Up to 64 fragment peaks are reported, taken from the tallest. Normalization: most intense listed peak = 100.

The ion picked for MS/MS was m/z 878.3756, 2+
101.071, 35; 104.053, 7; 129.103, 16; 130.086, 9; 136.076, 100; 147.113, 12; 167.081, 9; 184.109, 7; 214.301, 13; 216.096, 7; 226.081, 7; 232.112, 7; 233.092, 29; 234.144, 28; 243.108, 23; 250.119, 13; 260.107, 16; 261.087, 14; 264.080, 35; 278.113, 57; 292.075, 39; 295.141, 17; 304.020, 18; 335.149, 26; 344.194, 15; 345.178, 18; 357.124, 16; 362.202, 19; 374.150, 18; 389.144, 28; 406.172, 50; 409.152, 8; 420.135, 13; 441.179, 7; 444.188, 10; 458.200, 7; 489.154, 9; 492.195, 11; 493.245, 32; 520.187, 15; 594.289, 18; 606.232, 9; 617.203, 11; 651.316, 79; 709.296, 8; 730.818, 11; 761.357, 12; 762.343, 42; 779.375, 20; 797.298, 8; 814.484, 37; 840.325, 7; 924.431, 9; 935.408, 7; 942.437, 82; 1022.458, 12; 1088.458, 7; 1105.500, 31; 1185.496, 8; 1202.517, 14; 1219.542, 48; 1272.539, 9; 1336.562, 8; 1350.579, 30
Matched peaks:
147.113,y1 +K
234.144,y2 +S
362.202,y3 +Q
493.245,y4 +M
594.289,y5 +T
651.316,y6 +G
779.375,y7 +Q
942.437,y8 +Y
1105.500,y9 +Y
1219.542,y10 +N
1350.579,y11 +M
278.113,b2 +YN
406.172,b3 +Q
129.103,y1-H2O
130.086,y1-NH3
344.194,y3-H2O
345.178,y3-NH3
761.357,y7-H2O
762.343,y7-NH3
924.431,y8-H2O
1088.458,y9-NH3
1202.517,y10-NH3
730.818,y12-H2O++
260.107,b2-H2O
261.087,b2-NH3
389.144,b3-NH3
520.187,b4-NH3
797.298,b6-NH3
250.119,a2
216.096,internal QS
243.108,internal NQ
374.150,internal NQM
409.152,internal MNY
441.179,internal NYY
101.071,immonium Q
104.053,immonium M
136.076,immonium Y
Match: YNQMNYYQGTMQSK (confidence 0.99)
Calculated monoisotopic mass: 1754.7392 Da
Precursor mass error: -1.5 ppm
Backbone bonds with an ion: 12 of 13
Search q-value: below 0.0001
Observed mass: 1754.737 Da
Stretches of unproven order: Y1-N2

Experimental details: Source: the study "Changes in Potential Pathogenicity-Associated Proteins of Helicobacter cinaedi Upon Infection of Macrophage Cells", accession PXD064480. The sample was sourced from Helicobacter cinaedi CCUG 18818 = ATCC BAA-847. Recorded for this sample: strain: ATCC BAA-847. Enzymatic digestion was performed using trypsin. MS used: Q Exactive HF.